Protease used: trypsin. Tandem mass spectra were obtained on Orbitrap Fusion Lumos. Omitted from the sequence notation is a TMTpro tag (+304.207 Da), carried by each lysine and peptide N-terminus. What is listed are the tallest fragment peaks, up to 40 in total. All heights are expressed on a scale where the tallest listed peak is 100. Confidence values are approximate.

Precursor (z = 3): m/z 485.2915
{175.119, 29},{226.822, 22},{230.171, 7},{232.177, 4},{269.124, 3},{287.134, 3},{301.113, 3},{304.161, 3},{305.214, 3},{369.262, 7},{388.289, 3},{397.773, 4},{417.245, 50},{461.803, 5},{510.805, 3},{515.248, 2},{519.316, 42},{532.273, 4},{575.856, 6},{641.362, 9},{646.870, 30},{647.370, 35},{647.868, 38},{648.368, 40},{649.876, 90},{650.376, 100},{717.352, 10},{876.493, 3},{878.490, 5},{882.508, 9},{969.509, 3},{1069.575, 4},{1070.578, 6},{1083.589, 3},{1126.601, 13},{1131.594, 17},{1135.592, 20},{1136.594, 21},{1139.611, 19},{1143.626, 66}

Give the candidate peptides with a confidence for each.
* KGQDIER | 0.99

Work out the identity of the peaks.
175.119 [y1+], 287.134 [y2-NH3+], 301.113 [internal GQD], 304.161 [y2+], 305.214 [intact tag], 369.262 [b1++], 397.773 [b2++], 417.245 [y3+], 461.803 [b3++], 510.805 [b4-NH3++], 515.248 [y4-NH3+], 519.316 [b4++], 532.273 [y4+], 575.856 [b5++], 717.352 [y6+]

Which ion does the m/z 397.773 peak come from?
m/z 397.773 is b2++: the first 2 residues (KG), charge 2+.

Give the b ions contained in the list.
b1, b2, b3, b4 and b5.

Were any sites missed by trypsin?
1, C-terminal to K1.

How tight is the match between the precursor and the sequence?
Theory gives m/z 485.2921; the error is then -1.3 ppm.